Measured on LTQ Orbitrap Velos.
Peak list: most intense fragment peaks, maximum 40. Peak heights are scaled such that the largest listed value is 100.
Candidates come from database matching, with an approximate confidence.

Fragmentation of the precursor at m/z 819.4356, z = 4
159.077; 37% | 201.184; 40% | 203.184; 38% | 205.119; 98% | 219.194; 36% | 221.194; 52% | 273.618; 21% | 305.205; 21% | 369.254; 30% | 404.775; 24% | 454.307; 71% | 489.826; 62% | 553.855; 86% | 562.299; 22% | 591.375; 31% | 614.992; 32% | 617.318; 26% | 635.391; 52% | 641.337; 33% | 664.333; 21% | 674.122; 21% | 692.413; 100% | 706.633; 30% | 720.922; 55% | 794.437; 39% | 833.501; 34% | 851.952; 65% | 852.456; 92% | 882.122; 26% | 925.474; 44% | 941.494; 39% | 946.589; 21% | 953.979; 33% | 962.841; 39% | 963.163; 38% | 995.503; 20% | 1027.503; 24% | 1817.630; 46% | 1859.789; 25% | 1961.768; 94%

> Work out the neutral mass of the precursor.
3273.713 Da, from (m/z − 1.00728) × 4.

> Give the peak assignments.
int GT = 159.077, y2 = 205.119, b1(2+) = 369.254, b2(2+) = 404.775, b3(2+) = 454.307, b4(2+) = 489.826, b5(2+) = 553.855, int GTK(+304.21) = 591.375, b6(2+) = 635.391, b7(2+) = 692.413, b8(2+) = 720.922, b9(2+) = 794.437, b10(2+) = 851.952, b10(2+) 13C = 852.456, b16(3+) = 882.122, b11(2+) = 925.474, b12(2+) = 953.979, b18(3+) = 962.841, b18(3+) 13C = 963.163, b13(2+) = 1027.503

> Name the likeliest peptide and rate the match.
(+304.21)-K(+304.21)AVAQYNGM(+15.99)DM(+15.99)GM(+15.99)GTK(+304.21)LEIASV
Confidence in the match: 99%
Alternatives: none

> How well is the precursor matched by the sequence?
From the calculated m/z, 819.4367, an error of -1.3 ppm follows.

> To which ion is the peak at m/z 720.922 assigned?
The peak at m/z 720.922 is b8(2+): the first 8 residues (KAVAQYNG), charge 2+.